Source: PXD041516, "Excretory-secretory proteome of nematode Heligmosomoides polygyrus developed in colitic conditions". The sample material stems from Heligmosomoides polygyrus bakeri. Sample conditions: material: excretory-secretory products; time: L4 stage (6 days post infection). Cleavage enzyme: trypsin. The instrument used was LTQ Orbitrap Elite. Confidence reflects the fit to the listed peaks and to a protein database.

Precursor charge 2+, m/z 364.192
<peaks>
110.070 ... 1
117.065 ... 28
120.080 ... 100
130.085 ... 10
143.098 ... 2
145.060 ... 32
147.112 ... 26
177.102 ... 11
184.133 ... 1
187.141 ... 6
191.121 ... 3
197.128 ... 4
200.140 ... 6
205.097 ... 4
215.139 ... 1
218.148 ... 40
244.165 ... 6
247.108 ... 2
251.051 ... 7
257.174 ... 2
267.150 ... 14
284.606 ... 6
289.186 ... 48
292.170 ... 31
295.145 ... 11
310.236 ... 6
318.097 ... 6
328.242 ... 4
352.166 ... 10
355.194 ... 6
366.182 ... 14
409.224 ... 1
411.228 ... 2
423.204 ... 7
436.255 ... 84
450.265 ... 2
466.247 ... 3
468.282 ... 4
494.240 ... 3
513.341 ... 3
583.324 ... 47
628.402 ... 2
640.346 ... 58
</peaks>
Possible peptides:
  SGFFAAK 99%
Mods: none
Formula: C35H50N8O9
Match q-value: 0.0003
Protein: Profilin (HPBE_LOCUS5595, A0A183FG55)
Position in protein: 90-96
Observed mass: 726.369 Da
Order not fixed by the main ion series: none
Fragment matches:
<peaks>
110.070 ... 1 = ?
117.065 ... 28 = a2
120.080 ... 100 = immonium F
130.085 ... 10 = y1-NH3
143.098 ... 2 = ?
145.060 ... 32 = b2
147.112 ... 26 = y1
177.102 ... 11 = internal GF-CO
184.133 ... 1 = ?
187.141 ... 6 = ?
191.121 ... 3 = ?
197.128 ... 4 = ?
200.140 ... 6 = y2-H2O
205.097 ... 4 = internal GF
215.139 ... 1 = ?
218.148 ... 40 = y2
244.165 ... 6 = ?
247.108 ... 2 = ?
251.051 ... 7 = ?
257.174 ... 2 = ?
267.150 ... 14 = internal FF-CO
284.606 ... 6 = ?
289.186 ... 48 = y3
292.170 ... 31 = y5^2
295.145 ... 11 = internal FF
310.236 ... 6 = ?
318.097 ... 6 = ?
328.242 ... 4 = ?
352.166 ... 10 = internal GFF
355.194 ... 6 = p-H2O^2
366.182 ... 14 = internal FFA
409.224 ... 1 = ?
411.228 ... 2 = ?
423.204 ... 7 = internal GFFA
436.255 ... 84 = y4
450.265 ... 2 = ?
466.247 ... 3 = ?
468.282 ... 4 = ?
494.240 ... 3 = ?
513.341 ... 3 = ?
583.324 ... 47 = y5
628.402 ... 2 = ?
640.346 ... 58 = y6
</peaks>